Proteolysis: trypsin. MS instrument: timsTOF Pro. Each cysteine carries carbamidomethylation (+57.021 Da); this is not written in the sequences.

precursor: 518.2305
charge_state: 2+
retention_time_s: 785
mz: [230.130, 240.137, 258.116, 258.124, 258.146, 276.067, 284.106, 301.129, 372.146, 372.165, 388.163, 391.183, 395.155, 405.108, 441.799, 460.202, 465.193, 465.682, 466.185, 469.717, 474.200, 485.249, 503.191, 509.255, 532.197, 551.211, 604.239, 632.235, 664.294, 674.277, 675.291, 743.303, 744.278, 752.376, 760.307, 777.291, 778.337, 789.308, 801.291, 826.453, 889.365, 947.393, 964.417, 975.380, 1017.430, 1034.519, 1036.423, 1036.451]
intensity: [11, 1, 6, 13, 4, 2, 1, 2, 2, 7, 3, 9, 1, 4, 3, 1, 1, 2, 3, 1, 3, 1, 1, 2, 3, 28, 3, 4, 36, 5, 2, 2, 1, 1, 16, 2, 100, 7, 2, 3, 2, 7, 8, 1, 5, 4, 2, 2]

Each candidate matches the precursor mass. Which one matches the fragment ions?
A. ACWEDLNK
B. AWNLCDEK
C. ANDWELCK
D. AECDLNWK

It is B, AWNLCDEK.

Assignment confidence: firm
Marked peaks: 230.13 a2, 258.12 b2, 258.15 y2-H2O, 301.13 internal WN, 372.17 b3, 388.16 internal NLC, 391.18 y3, 405.11 internal CDE, 474.20 y7-NH3^2, 485.25 b4, 503.19 internal NLCD, 551.21 y4, 664.29 y5, 760.31 b6, 778.34 y6, 947.39 y7-NH3, 964.42 y7